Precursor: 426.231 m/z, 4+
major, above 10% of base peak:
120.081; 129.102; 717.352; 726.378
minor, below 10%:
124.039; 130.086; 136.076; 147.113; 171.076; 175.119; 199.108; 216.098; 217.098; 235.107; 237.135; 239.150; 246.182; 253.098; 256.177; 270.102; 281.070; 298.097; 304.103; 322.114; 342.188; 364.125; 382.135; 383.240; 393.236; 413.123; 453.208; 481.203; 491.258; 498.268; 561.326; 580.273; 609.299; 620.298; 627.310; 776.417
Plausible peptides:
1) VRHPATNTVVEDHVK | secure
Calculated mass: 1700.8958 Da
Bond coverage: 10 of 14
Interpreted peaks:
120.081 → b2-NH3++
129.102 → y1-H2O
130.086 → y1-NH3
147.113 → y1
216.098 → internal TN
237.135 → b4-NH3++
239.150 → b2-NH3
246.182 → y2
256.177 → b2
364.125 → internal EDH-H2O
382.135 → internal EDH
383.240 → y3
393.236 → b3
481.203 → internal VEDH
498.268 → y4
561.326 → b5
609.299 → y5-H2O
627.310 → y5
726.378 → y6
776.417 → b7

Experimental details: The biological source of the sample is Gallus gallus. The sample: material: enrichment culture cell pellet from caecal digesta; treatment: 13C-labelled myo-inositol, 1 mM; dose: 1 mM; time: 8 hour incubation; medium: anaerobic minimal medium, 39 °C. The protease used was trypsin. MS/MS on Q Exactive HF, fragmentation by HCD.